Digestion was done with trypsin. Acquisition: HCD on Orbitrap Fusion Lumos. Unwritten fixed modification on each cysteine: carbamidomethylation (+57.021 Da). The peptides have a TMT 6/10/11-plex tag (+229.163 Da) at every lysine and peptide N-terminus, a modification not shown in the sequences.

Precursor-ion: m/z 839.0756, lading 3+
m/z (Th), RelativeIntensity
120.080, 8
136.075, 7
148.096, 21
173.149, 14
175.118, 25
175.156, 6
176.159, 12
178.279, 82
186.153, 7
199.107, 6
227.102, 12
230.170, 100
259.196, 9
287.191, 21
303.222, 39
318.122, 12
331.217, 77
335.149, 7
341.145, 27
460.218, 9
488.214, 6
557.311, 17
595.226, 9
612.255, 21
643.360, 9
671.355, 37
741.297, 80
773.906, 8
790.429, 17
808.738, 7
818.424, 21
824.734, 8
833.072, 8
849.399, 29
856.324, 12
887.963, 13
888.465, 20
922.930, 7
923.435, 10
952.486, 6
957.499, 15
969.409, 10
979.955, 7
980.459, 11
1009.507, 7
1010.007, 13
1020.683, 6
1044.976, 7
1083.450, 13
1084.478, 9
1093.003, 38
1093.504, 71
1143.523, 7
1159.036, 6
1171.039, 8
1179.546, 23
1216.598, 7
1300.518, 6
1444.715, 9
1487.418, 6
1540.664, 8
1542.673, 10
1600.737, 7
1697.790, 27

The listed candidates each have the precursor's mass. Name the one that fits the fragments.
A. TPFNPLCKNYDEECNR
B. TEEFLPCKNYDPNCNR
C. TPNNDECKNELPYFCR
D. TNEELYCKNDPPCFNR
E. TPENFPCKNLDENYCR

Answer: E
Number of matched b and y ions: 4 for A, 4 for B, 5 for C, 4 for D and 21 for E.

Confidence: confident, 99%
Ions assigned: [(120.080, "Imm-F"), (136.075, "Imm-Y"), (175.118, "y1"), (199.107, "internal-PE-CO"), (227.102, "internal-PE"), (230.170, "cleaved tag"), (303.222, "a1"), (318.122, "y2-NH3"), (331.217, "b1"), (335.149, "y2"), (341.145, "internal-PEN"), (488.214, "internal-PENF"), (557.311, "b3"), (595.226, "y4-NH3"), (612.255, "y4"), (643.360, "a4"), (671.355, "b4"), (741.297, "y5"), (773.906, "b9^2"), (790.429, "a5"), (818.424, "b5"), (833.072, "parent-H2O^3"), (849.399, "y11^2"), (856.324, "y6"), (887.963, "b11^2"), (888.465, "b11^2+i"), (922.930, "y12^2"), (923.435, "y12^2+i"), (952.486, "b12^2"), (957.499, "internal-PCKNLD"), (969.409, "y7"), (979.955, "y13^2"), (980.459, "y13^2+i"), (1009.507, "b13^2"), (1010.007, "b13^2+i"), (1083.450, "y8"), (1093.003, "y15^2"), (1093.504, "y15^2+i"), (1600.737, "y10"), (1697.790, "y11")]